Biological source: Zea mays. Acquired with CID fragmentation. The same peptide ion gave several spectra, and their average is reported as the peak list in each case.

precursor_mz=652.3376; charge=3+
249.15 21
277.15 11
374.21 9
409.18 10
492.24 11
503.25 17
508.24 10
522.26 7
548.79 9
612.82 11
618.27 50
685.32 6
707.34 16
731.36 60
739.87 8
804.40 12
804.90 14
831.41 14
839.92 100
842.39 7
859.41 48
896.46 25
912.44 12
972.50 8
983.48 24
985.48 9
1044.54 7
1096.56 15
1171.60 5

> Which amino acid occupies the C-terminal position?
Residue: arginine (R).

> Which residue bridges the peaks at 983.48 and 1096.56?
gap=113.08; residue=leucine or isoleucine (L/I); residue mass=113.08

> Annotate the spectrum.
374.21 = y3 +AQR, 503.25 = y4 +E, 618.27 = y5 +D, 731.36 = y6 +L, 859.41 = y7 +Q, 972.50 = y8 +L, 1171.60 = y10 +QA, 739.87 = y13++ +AHV, 804.40 = y14++ +E, 839.92 = y15++ +A, 896.46 = y16++ +L, 277.15 = b2 +YL, 685.32 = b6, 912.44 = b8 +VQ, 983.48 = b9 +A, 492.24 = b9++, 1096.56 = b10 +L, 548.79 = b10++, 612.82 = b11++ +Q, 842.39 = y7-NH3, 831.41 = y15-NH3++, 249.15 = a2, 409.18 = internal AEAH, 804.90 = y14++ iso1

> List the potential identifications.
{"YLAEAHVQALQLDEAQR": "99%"}

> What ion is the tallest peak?
m/z 839.92 is labelled y15++, which refers to the last 15 residues (AEAHVQALQLDEAQR), charge 2+.